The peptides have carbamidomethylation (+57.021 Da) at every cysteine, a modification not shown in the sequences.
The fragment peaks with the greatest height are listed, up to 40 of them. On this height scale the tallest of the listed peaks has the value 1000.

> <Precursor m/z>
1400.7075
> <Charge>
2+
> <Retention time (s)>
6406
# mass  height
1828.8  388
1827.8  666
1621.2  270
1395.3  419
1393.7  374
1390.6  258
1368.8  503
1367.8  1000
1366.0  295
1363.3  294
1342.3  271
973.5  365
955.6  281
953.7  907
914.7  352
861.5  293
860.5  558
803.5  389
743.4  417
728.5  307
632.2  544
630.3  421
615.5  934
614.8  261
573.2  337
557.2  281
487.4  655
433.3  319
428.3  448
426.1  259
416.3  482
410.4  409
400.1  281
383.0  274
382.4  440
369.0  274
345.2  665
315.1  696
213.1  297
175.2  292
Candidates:
1. AGADIVEFGLPFTDPMADGPAIQAAGLR (prob. 0.90)
Molecular formula: C125H194N32O39S; Share of listed intensity explained: 59%; Bonds covered: 13 of 27; From protein: Tryptophan synthase alpha chain (trpA, A9VWE9); Residues: 44-71; Organism: Methylorubrum extorquens; Stretches of unproven order: A1-D4, V6-F8, P11-D14, P15-D18, G19-A21, G26-L27
Labelled peaks:
y1	175.2
y3	345.2
y4	416.3
y5	487.4
y6	615.5
y7	728.5
y10	953.7
y14	1367.8
y18	1827.8
y18^2+	914.7
b4	315.1
b5	428.3
b8	803.5
b9	860.5
b10	973.5
b10-H2O	955.6
b9 13C	861.5
y14 13C	1368.8
y18 13C	1828.8

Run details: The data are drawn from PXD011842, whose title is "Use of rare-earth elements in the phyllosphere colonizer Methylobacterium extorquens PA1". The sample was obtained from Methylorubrum extorquens PA1. The sample: strain: PA1; material: bacterial cells. Cleavage enzyme: trypsin. Precursors were fragmented using HCD; instrument: Orbitrap Fusion. The fragment scans are low resolution (about ±0.5 m/z).